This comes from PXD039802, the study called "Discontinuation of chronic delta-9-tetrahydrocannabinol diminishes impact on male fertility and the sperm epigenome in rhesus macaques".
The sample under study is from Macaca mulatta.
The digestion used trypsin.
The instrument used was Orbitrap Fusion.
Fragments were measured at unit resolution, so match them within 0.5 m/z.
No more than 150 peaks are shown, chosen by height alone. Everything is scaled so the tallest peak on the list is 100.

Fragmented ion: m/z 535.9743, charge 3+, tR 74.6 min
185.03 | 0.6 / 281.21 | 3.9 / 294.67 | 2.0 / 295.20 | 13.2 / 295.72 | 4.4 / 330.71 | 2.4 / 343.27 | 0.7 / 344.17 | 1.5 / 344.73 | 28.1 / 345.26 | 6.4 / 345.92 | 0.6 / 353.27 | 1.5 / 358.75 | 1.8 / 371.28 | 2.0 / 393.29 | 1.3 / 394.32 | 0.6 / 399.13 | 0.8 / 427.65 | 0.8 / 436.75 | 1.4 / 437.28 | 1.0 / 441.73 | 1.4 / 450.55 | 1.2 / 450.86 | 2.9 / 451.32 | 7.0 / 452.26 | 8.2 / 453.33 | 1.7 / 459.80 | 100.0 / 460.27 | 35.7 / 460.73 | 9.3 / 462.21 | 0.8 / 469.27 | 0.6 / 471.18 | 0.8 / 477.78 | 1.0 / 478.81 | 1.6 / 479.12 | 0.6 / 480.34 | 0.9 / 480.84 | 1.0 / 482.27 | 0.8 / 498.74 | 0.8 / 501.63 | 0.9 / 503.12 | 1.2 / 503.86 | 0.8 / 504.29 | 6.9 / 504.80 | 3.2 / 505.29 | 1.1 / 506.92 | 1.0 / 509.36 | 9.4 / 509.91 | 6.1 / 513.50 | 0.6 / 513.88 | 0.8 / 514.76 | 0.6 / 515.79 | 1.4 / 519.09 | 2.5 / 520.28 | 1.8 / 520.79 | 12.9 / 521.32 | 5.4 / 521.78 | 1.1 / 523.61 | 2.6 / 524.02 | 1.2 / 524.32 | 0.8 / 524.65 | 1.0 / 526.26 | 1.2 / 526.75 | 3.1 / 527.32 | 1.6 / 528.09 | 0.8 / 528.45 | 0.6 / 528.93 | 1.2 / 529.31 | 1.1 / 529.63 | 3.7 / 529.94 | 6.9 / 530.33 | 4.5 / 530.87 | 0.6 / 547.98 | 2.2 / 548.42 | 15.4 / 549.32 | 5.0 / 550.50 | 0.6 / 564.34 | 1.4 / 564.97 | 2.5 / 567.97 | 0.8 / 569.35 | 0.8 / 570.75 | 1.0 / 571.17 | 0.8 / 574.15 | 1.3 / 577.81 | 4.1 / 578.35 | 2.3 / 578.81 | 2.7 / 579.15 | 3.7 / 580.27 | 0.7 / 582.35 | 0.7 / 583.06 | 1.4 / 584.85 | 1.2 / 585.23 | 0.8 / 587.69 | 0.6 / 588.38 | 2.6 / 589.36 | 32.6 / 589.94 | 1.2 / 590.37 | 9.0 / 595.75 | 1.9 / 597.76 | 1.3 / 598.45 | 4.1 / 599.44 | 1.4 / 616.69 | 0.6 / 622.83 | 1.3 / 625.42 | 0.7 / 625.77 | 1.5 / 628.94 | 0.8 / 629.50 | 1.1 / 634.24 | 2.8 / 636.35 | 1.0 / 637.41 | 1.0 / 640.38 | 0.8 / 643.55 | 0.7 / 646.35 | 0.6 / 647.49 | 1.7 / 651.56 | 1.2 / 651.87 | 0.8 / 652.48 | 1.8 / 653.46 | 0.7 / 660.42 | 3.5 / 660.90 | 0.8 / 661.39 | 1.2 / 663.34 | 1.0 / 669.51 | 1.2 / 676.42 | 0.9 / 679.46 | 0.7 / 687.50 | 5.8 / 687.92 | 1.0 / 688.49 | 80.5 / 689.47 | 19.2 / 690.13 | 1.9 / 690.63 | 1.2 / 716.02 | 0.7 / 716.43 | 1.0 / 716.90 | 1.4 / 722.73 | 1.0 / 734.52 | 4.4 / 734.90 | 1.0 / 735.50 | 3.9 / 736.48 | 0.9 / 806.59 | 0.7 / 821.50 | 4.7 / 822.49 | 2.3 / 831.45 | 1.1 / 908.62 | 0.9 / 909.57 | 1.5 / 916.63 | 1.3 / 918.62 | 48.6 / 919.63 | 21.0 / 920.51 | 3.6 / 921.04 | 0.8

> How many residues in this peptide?
11 amino acid residues.

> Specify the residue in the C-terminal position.
Arginine (R).

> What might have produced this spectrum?
1. (tmtpro)-FHVPSSVPYIR (secure)

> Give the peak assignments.
295.20 [b2^2] | 344.73 [b3^2] | 451.32 [y3] | 452.26 [b1] | 453.33 [b1 iso1] | 459.80 [y8^2] | 509.36 [y9^2] | 520.79 [b7-18^2] | 548.42 [y4] | 549.32 [y4 iso1] | 589.36 [b2] | 688.49 [b3] | 689.47 [b3 iso1] | 734.52 [y6] | 821.50 [y7] | 822.49 [y7 iso1] | 918.62 [y8] | 919.63 [y8 iso1]